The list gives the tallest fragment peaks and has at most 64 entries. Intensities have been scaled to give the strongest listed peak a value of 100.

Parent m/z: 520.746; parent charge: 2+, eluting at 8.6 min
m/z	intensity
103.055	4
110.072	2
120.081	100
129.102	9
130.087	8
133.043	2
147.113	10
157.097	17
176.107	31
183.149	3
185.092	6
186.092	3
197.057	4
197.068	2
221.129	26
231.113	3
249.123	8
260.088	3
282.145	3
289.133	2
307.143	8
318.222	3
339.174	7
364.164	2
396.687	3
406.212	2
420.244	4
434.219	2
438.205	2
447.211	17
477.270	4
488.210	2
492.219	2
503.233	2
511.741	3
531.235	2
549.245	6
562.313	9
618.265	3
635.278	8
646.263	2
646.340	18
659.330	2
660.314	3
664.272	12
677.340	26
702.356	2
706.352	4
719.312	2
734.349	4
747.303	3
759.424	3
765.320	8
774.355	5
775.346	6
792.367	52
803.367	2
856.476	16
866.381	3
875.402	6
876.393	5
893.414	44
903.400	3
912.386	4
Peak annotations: 147.113 y1+, 307.143 y2+, 406.212 y3+, 562.313 y4+, 677.340 y5+, 339.174 y5++, 792.367 y6+, 396.687 y6++, 893.414 y7+, 447.211 y7++, 249.123 b2+, 635.278 b5+, 734.349 b6+, 129.102 y1-H2O+, 130.087 y1-NH3+, 289.133 y2-H2O+, 659.330 y5-H2O+, 660.314 y5-NH3+, 774.355 y6-H2O+, 775.346 y6-NH3+, 875.402 y7-H2O+, 876.393 y7-NH3+, 438.205 y7-H2O++, 231.113 b2-H2O+, 221.129 a2+, 706.352 a6+, 511.741 p-H2O++, 488.210 int. TDDR, 531.235 int. DRVC[+57.0215], 120.081 F immonium, 133.043 C(cam) immonium
Peptide candidates:
1) FTDDRVC[+57.0215]K 0.99
Modifications: carbamidomethylation on C7
Chemical formula: C43H69N13O15S
Explained intensity: 68%
Bonds covered: 7 of 7
From protein: Putative RNA-binding protein Luc7-like 1 (LUC7L, Q9NQ29)

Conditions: Sample from Homo sapiens. Recorded for this sample: strain: HEK293; material: cells; extract: total proteome; method: SILAC labelling; fraction: 11. Peptides were generated by digestion with trypsin. Fragment ions were generated by HCD.